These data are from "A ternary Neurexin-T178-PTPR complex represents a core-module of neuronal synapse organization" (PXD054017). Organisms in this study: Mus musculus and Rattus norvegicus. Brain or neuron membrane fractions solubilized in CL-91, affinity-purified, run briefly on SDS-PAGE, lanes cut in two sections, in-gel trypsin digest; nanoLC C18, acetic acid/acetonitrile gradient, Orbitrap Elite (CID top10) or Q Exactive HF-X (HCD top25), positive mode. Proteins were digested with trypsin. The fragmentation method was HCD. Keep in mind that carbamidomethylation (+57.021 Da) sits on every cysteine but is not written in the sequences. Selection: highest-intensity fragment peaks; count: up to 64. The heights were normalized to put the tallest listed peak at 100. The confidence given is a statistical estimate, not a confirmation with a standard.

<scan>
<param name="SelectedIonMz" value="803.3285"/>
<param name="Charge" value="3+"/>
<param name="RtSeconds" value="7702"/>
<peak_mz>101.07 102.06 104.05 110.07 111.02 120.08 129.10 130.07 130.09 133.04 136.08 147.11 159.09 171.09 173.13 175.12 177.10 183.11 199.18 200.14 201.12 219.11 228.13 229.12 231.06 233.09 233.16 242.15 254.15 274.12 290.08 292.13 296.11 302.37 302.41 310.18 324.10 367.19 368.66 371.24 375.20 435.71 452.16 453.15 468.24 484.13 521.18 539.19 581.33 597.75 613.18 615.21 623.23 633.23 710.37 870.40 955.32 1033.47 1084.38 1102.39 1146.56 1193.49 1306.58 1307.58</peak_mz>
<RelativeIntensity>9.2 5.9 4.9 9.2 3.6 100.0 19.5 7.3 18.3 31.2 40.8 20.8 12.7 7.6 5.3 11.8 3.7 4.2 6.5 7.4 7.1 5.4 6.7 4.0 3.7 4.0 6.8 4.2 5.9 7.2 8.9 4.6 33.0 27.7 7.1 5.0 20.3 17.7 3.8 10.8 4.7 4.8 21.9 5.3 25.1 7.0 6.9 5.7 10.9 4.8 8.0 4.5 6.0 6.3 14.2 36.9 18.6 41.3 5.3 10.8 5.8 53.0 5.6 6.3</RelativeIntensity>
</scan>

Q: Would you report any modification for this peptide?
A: None.

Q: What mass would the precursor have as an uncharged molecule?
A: Taking the proton mass 1.00728 off the m/z and then multiplying by 3 gives 2406.964 Da.

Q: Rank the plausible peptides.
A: CYQSWDDFICYCELTGYK, probability 99%

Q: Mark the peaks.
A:
101.07	Imm-Q
102.06	Imm-E
120.08	Imm-F
129.10	y1-H2O
130.09	y1-NH3
133.04	a1
136.08	Imm-Y
147.11	y1
159.09	Imm-W
231.06	int(DD)
274.12	int(SW)
290.08	int(CE)
292.13	int(YQ)
296.11	a2
310.18	y2
324.10	b2
367.19	y3
435.71	y7++
452.16	b3
468.24	y4
484.13	int(CYC)
521.18	b4-H2O
539.19	b4
581.33	y5
613.18	int(CYCE)
710.37	y6
870.40	y7
955.32	b7
1033.47	y8
1084.38	b8-H2O
1102.39	b8
1193.49	y9
1306.58	y10
1307.58	y10 iso1

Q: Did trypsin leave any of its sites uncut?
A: Zero missed sites.

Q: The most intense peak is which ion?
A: That peak, m/z 120.08, is Imm-F: the immonium ion of phenylalanine.